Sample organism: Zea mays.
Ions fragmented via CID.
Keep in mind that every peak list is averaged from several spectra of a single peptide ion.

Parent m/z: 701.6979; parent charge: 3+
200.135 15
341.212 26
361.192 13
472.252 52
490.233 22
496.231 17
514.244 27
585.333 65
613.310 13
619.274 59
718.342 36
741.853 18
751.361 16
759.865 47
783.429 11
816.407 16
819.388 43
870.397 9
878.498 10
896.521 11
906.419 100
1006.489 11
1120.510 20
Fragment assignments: 200.135 (a(2)+), 341.212 (b(3)+), 361.192 (y(2)+), 472.252 (b(4)+), 490.233 (y(3)+), 514.244 (int. PTISD), 585.333 (b(5)+), 613.310 (int. PTISDV), 619.274 (y(4)+), 718.342 (y(5)+), 759.865 (y(13)++), 783.429 (b(7)+), 816.407 (y(14)++), 819.388 (y(6)+), 878.498 (b(8)-H2O+), 896.521 (b(8)+), 906.419 (y(7)+), 1120.510 (y(9)+)
Proposed peptide: NILMIPTISDVSTVEEWR
Reliability: 99%
PTMs: none
Monoisotopic mass: 2102.0718 Da
Intensity explained: 89%